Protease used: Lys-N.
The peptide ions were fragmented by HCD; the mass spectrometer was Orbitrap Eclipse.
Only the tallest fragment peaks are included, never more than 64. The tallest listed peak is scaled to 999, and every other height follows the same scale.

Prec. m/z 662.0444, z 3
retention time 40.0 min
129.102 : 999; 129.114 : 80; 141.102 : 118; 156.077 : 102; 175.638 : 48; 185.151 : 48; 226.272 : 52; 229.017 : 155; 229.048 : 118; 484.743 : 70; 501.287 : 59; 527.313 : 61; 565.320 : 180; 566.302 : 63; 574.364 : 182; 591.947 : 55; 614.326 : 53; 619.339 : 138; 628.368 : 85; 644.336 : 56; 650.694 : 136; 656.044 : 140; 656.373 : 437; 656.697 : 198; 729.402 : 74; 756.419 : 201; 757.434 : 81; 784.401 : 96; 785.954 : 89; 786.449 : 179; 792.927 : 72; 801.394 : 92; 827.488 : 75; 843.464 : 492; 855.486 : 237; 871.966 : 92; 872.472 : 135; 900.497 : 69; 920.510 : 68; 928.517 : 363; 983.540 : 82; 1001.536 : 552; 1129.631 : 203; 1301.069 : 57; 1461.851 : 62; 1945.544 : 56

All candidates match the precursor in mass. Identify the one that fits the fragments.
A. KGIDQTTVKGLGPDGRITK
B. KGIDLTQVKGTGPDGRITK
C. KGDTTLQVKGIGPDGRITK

Best fit: B
Matched b and y fragment ions: 5 for A, 13 for B and 4 for C.

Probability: 99%
Annotated peaks:
ion	m/z
y(1)-18	129.10
y(10)	1001.54
y(8)	843.46
p-17(3+)	656.37
y(18)(2+)	928.52
b(8)	855.49
y(11)	1129.63
b(7)	756.42
y(5)	574.36
y(11)(2+)	565.32
y(7)	786.45
p-18(3+)	656.04
b(3)-18(2+)	141.10
y(15)(2+)	785.95
b(6)	628.37
y(10)-18	983.54
Imm-R	129.11
y(14)(2+)	729.40
b(5)	527.31